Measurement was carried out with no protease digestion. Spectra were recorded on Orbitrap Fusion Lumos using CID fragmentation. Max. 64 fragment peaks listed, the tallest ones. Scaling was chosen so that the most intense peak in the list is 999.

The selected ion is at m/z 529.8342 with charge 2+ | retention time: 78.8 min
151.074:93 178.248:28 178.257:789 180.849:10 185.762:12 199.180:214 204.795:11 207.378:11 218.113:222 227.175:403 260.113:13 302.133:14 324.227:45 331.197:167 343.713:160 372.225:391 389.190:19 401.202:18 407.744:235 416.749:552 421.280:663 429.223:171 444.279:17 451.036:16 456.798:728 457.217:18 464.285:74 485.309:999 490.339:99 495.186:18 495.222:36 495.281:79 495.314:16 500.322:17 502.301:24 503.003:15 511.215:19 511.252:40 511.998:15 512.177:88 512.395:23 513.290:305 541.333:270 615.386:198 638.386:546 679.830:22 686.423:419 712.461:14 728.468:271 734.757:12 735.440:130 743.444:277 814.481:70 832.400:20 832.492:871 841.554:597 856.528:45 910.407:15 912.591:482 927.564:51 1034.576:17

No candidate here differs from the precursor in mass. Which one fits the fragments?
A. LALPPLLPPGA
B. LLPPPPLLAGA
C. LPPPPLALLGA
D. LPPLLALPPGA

(B)

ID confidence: confident, 99%
Peak annotations: 218.113: y3, 331.197: y4, 444.279: y5, 541.333: y6, 638.386: y7, 735.440: y8, 832.492: y9, 227.175: b2, 324.227: b3, 421.280: b4, 615.386: b6, 728.468: b7, 841.554: b8, 912.591: b9, 500.322: b5-18, 199.180: a2, 502.301: PPPPL internal